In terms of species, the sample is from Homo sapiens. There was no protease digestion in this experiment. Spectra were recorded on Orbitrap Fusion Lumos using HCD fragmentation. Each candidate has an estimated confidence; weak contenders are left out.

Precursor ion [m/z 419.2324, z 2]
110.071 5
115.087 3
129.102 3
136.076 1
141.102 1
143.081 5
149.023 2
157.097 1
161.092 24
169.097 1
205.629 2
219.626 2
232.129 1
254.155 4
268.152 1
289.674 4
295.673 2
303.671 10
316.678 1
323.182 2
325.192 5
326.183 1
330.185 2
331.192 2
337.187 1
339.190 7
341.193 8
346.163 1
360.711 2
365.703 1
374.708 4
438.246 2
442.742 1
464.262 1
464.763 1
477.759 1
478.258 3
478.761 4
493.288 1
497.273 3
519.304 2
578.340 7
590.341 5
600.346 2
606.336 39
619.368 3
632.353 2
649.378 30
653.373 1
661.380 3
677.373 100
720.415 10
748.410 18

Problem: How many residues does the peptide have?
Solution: Its length is 9 residues.

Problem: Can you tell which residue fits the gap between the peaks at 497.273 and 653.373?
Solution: The spacing comes out at 156.100. That corresponds to arginine (R), residue mass 156.101.

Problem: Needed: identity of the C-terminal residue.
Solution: The residue is alanine (A).

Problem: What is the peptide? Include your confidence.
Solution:
- SPRPPAAAA, probability 99%

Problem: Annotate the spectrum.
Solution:
161.092,y2
232.129,y3
497.273,y6
653.373,y7
341.193,b3
438.246,b4
219.626,b4(2+)
268.152,b5(2+)
606.336,b6
303.671,b6(2+)
677.373,b7
339.190,b7(2+)
748.410,b8
374.708,b8(2+)
143.081,y2-H2O
323.182,b3-H2O
330.185,b7-H2O(2+)
365.703,b8-H2O(2+)
157.097,a2
578.340,a6
649.378,a7
720.415,a8
141.102,int. PA-CO
169.097,int. PA
337.187,int. PPAA
519.304,int. PRPPA
590.341,int. PRPPAA

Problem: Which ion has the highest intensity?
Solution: The peak at m/z 677.373 belongs to b7, i.e. the first 7 residues (SPRPPAA), charge 1+.